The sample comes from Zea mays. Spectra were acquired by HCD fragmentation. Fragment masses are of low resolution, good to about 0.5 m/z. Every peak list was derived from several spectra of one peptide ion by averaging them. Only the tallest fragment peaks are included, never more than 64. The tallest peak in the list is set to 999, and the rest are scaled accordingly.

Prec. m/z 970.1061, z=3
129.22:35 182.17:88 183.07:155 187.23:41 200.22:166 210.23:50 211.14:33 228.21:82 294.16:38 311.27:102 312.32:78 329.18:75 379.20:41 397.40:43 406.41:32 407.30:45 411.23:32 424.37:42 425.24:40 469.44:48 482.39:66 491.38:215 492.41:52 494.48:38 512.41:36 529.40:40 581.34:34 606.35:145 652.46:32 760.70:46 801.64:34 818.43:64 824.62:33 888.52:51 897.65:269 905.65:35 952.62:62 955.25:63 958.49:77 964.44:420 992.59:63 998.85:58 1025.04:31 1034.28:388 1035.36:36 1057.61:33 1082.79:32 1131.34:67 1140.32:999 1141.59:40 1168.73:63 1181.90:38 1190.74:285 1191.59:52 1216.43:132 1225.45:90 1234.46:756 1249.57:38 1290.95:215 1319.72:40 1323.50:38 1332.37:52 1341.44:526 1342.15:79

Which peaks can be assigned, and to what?
491.38  y4
606.35  y5
818.43  y7
992.59  y9
1249.57  y11
897.65  y16^2+
1034.28  y19^2+
1140.32  y21^2+
1190.74  y22^2+
1234.46  y23^2+
1290.95  y24^2+
1341.44  y25^2+
228.21  b2
329.18  b3
529.40  b5
1025.04  y19-18^2+
210.23  b2-18
311.27  b3-18
424.37  b4-18
512.41  b5-17
200.22  a2
1225.45  y23-18^2+ or y23-17^2+
964.44  parent-18^3+
492.41  y4 isotope

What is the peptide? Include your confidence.
QVTISTPDASDSVSRDQESSPDDSQTR, probability 99%

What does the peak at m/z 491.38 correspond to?
The ion y4 accounts for m/z 491.38: the last 4 residues (SQTR), charge 1+.